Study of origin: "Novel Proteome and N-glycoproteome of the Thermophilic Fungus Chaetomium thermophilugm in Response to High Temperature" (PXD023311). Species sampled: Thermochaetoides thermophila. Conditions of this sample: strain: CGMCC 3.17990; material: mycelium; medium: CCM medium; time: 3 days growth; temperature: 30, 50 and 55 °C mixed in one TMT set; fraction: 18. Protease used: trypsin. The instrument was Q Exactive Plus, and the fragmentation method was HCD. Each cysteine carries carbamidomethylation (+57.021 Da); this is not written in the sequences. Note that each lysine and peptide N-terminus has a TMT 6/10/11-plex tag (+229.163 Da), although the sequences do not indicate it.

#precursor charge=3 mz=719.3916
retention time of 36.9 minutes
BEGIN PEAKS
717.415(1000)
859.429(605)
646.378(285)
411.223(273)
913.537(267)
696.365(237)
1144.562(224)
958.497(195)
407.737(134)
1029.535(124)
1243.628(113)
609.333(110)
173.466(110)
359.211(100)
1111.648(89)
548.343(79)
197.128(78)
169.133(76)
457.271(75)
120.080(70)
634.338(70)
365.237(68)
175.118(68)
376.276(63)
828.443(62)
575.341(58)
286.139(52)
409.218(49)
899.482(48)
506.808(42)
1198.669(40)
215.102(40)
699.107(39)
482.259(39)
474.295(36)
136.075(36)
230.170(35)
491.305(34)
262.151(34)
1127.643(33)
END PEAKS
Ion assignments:
- y1, 175.118
- y2, 262.151
- y3, 409.218
- y5, 609.333
- y6, 696.365
- y7, 859.429
- y8, 958.497
- y9, 1029.535
- y10, 1144.562
- y11, 1243.628
- b2, 474.295
- b3, 575.341
- b4, 646.378
- b5, 717.415
- b7, 913.537
- b10, 1198.669
- internal-PV-CO, 169.133
- internal-PV, 197.128
- internal-VD, 215.102
- internal-VDA, 286.139
- internal-PVVD, 411.223
- internal-PVVDA, 482.259
- immonium F, 120.080
- immonium Y, 136.075
- tag ion, 230.170
Match: MITAAPVVDAVYSSLFSR
Confidence: very high, 99%
Mods: only the fixed ones
Elemental formula: C95[13C]4H159N22[15N]O28S
Precursor error: -0.9 ppm
Bonds covered: 14 of 17
Organism: Chaetomium thermophilum